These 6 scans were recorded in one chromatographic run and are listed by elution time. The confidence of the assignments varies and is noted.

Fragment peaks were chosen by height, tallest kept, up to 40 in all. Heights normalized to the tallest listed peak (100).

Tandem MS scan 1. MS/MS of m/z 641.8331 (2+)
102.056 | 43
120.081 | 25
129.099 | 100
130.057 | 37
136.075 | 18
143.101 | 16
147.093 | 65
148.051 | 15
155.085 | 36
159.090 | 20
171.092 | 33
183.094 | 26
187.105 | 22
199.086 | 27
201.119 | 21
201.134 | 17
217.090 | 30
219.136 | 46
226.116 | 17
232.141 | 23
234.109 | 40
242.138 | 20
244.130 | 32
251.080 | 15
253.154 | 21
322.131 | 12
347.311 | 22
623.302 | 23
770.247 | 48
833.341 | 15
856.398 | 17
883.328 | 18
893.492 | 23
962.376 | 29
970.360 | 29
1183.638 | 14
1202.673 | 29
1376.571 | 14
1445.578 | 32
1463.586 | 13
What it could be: unknown

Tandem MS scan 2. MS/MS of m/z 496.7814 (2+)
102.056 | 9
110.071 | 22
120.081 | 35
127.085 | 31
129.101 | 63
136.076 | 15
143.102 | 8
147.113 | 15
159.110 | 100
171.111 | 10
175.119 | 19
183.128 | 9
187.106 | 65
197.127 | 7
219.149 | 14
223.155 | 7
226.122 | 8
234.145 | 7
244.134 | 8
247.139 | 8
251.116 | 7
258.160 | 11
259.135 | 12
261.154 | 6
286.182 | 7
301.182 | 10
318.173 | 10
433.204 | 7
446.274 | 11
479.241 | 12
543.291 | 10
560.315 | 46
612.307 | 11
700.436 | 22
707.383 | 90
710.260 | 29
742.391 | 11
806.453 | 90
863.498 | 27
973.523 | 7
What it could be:
- SVVFNTVAR, probability 90%
Fragment matches:
mz,ion
175.119,y1
446.274,y4
560.315,y5
707.383,y6
806.453,y7
187.106,b2
543.291,y5-17
171.111,internal VA
120.081,imm F

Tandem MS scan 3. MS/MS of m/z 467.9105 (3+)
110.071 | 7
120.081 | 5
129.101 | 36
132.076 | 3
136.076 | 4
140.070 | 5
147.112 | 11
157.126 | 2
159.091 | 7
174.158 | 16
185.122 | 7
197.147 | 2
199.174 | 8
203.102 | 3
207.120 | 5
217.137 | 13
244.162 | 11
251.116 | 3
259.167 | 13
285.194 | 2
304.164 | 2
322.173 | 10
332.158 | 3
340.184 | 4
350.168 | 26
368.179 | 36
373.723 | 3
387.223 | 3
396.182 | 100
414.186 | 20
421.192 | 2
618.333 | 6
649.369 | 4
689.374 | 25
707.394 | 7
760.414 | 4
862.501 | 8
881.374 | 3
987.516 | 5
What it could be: none found

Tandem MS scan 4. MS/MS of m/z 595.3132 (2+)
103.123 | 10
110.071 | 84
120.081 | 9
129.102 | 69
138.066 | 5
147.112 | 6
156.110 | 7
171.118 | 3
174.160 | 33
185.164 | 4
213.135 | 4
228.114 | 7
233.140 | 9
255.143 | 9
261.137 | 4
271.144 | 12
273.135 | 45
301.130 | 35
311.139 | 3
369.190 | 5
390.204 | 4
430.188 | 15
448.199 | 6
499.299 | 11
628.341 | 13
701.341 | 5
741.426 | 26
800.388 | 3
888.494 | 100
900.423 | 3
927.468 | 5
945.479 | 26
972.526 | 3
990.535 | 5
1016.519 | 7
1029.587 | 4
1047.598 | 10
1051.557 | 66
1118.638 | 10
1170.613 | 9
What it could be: not identified

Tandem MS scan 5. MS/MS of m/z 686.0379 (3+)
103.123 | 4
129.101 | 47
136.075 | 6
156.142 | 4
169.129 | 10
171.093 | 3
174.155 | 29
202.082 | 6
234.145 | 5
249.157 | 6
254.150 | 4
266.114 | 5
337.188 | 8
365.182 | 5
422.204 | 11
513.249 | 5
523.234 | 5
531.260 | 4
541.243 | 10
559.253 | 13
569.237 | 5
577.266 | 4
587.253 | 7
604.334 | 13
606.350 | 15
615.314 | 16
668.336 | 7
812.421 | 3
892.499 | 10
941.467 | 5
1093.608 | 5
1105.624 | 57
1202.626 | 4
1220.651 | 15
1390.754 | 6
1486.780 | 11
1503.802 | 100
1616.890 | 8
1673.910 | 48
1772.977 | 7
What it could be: unknown

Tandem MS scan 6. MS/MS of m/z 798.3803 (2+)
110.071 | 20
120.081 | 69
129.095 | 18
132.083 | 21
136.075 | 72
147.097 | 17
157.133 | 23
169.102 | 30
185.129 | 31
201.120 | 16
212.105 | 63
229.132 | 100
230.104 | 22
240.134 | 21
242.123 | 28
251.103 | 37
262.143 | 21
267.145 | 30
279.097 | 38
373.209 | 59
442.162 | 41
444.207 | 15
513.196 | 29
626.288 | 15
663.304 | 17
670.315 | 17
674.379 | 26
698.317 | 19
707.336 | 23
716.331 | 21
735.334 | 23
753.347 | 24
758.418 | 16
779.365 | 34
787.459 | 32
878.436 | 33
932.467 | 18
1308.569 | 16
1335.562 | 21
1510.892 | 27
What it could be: unidentified

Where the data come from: Proteins were cut into peptides with trypsin.